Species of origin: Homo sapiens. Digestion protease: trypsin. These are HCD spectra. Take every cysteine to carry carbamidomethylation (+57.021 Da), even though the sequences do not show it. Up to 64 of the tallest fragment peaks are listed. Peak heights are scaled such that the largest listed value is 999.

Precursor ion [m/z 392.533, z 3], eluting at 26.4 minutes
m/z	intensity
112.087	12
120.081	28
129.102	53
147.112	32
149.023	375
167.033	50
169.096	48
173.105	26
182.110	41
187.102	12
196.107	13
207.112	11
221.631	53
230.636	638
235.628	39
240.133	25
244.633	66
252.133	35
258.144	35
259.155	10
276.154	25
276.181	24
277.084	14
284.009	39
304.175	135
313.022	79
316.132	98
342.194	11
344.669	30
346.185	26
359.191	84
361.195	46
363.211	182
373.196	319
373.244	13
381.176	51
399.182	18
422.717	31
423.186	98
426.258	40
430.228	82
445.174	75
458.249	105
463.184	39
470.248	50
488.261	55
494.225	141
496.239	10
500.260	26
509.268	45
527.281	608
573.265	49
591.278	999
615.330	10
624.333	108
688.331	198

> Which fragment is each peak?
147.112 = y1, 276.154 = y2, 423.186 = y3, 494.225 = y4, 591.278 = y5, 688.331 = y6, 344.669 = y6(2+), 304.175 = b2, 196.107 = b3(2+), 488.261 = b4, 244.633 = b4(2+), 129.102 = y1-H2O, 258.144 = y2-H2O, 359.191 = y3-CH4SO, 430.228 = y4-CH4SO, 527.281 = y5-CH4SO, 573.265 = y5-H2O, 624.333 = y6-CH4SO, 373.196 = b3-H2O, 187.102 = b3-H2O(2+), 470.248 = b4-H2O, 235.628 = b4-H2O(2+), 276.181 = a2, 363.211 = a3, 169.096 = internal PA, 277.084 = internal M[+15.9949]E, 316.132 = internal PAM[+15.9949], 445.174 = internal PAM[+15.9949]E, 112.087 = imm. R-NH3, 120.081 = imm. F

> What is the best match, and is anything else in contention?
RFSPPPAM[+15.9949]EK (very high, 99%)

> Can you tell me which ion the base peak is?
The signal at m/z 591.278 is annotated y5: the last 5 residues (PAMEK), charge 1+.

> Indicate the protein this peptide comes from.
Pseudouridine-5'-phosphatase (PUDP, Q08623), residues 161 to 170.

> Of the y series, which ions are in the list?
y1, y2, y3, y4, y5 and y6.

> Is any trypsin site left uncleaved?
The missed-cleavage count is 1, with no cut after R1.